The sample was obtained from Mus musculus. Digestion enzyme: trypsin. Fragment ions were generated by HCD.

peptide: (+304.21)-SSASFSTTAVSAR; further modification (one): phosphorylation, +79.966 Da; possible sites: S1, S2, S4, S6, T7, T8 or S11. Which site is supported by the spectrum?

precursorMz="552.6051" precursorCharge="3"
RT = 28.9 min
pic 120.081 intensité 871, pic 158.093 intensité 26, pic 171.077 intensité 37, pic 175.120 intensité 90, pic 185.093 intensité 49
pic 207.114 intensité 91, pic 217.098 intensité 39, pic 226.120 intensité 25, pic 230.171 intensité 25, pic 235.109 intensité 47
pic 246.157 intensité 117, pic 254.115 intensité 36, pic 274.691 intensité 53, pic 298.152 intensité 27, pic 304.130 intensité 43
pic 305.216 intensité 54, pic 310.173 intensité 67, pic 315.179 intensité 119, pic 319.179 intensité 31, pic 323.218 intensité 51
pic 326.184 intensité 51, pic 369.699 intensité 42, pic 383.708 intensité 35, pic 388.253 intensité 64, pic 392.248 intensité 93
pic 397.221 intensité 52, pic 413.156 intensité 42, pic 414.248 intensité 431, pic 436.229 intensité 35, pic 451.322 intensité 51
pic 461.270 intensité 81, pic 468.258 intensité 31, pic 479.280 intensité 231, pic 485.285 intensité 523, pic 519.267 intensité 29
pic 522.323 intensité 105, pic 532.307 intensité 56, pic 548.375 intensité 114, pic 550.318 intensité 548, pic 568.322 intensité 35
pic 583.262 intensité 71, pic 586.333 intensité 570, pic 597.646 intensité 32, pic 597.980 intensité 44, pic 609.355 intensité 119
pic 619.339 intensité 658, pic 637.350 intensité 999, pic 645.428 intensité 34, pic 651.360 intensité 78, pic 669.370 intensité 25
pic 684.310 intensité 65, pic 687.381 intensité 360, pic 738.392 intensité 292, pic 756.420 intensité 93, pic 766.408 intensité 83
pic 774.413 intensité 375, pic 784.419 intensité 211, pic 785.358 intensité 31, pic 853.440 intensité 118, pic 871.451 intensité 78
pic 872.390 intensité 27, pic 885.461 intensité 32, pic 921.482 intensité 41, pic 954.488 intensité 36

Modification at S11 explains y(3) at 413.156 and y(5) at 583.262; modification at T8 does not. The modification must be on S11, not on T7, to fit y(3) at 413.156, y(5) at 583.262 and y(6) at 684.310. The ion evidence from y(5) at 583.262, y(6) at 684.310 and b(6) at 871.451 matches a modified S11 and not a modification on S6. The modification sits at S11, so the peptide is (+304.21)-SSASFSTTAVS(+79.97)AR.

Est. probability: 0.99
Matched peaks: y(1) at 175.120; y(2) at 246.157; y(3) at 413.156; y(5) at 583.262; y(6) at 684.310; y(7) at 785.358; y(8) at 872.390; b(1) at 392.248; b(2) at 479.280; b(3) at 550.318; b(4) at 637.350; b(5) at 784.419; b(6) at 871.451; y(1)-NH3 at 158.093; y(3)-H3PO4 at 315.179; y(4)-H3PO4 at 414.248; y(5)-H3PO4 at 485.285; y(6)-H3PO4 at 586.333; y(7)-H3PO4 at 687.381; y(8)-H3PO4 at 774.413; y(9)-H3PO4 at 921.482; b(2)-H2O at 461.270; b(3)-H2O at 532.307; b(4)-H2O at 619.339; b(5)-H2O at 766.408; b(6)-H2O at 853.440; b(7)-H2O at 954.488; a(3) at 522.323; a(4) at 609.355; a(5) at 756.420; internal SF-CO at 207.114; internal SF-H2O at 217.098; internal SF at 235.109; imm F at 120.081; tag ion at 305.216